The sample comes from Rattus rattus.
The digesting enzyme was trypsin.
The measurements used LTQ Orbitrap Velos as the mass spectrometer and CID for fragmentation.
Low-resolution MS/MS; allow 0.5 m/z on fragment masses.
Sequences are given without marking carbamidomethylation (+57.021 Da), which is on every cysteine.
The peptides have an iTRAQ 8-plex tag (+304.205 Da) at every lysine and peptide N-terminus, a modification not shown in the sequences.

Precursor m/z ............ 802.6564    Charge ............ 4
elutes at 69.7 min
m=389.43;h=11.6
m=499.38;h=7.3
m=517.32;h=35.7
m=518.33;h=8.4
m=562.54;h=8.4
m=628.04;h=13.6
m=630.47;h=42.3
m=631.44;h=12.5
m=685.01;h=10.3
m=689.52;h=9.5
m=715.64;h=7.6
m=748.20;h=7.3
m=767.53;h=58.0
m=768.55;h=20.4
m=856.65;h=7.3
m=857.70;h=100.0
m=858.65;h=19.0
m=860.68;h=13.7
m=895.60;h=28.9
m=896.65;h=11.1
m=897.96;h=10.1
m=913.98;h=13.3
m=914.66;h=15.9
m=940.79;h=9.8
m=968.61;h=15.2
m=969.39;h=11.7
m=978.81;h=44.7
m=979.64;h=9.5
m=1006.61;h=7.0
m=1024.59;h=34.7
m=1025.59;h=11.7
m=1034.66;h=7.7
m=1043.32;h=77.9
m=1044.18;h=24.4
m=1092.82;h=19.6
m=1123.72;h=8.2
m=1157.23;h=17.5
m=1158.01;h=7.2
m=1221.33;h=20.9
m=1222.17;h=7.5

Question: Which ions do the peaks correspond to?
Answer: 857.70 [b12++], 1043.32 [b15++], 767.53 [y6+], 978.81 [b14++], 630.47 [y5+], 517.32 [y4+], 1024.59 [y8+], 895.60 [y7+], 1221.33 [b18++], 768.55 [y6+ M+1], 1092.82 [b16++], 1157.23 [b17++], 628.04 [b8++], 913.98 [b13++], 631.44 [y5+ M+1], 1025.59 [y8+ M+1], 389.43 [y3+], 896.65 [y7+ M+1], 685.01 [b9++], 897.96 [b20+++], 940.79 [b21+++], 518.33 [y4+ M+1], 562.54 [y9++], 1123.72 [y9+], 499.38 [y4-H2O+], 856.65 [b5+], 748.20 [y12++], 1006.61 [y8-H2O+]

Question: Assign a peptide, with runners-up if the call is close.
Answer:
- STAYERLENTEDIEEVEQHIQTIR (confidence 99%)

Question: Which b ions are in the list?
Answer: b5, b8, b9, b12, b13, b14, b15, b16, b17, b18, b20 and b21.

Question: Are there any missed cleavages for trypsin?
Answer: Count: 1. Location: after R6.

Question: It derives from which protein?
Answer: Lysosomal cobalamin transport escort protein LMBD1 (Lmbrd1, Q6AZ61, Rattus norvegicus), residues 226 to 249.

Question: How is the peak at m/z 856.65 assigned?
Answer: m/z 856.65 = b5+; the first 5 residues (STAYE), charge 1+.